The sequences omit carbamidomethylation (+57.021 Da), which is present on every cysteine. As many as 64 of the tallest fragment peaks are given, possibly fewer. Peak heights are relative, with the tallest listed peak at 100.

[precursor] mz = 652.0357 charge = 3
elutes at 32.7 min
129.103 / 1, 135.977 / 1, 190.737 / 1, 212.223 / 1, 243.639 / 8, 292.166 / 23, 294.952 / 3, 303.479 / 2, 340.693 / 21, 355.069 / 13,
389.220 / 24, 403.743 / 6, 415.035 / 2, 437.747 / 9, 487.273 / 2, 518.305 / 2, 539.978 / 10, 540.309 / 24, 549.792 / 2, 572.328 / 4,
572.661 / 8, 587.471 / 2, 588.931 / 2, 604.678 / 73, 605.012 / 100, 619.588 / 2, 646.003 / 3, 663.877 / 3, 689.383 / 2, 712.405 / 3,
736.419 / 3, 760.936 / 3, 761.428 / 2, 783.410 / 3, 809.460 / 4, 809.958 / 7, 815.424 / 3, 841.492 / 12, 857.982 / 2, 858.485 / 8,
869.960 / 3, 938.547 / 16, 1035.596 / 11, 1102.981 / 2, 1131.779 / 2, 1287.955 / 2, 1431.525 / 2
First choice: AAPPPPPPPPPPPGADRVVK - 90%
Elemental formula: C92H144N24O23 | Calculated mass: 1953.0836 Da | Bonds covered: 9 of 19 | Organism: Homo sapiens | Neutral mass: 1953.085 Da
Fragment ions:
841.49 y8
938.55 y9
1035.60 y10
518.31 y10^2
663.88 y13^2
712.41 y14^2
760.94 y15^2
809.46 y16^2
857.98 y17^2
572.33 y17^3
604.68 y18^3
129.10 y1-H2O
572.66 y17^3 isotope
605.01 y18^3 isotope
809.96 y16^2 isotope

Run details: The sample material stems from Homo sapiens. Proteins were subjected to digestion with trypsin. Fragmentation was done with HCD.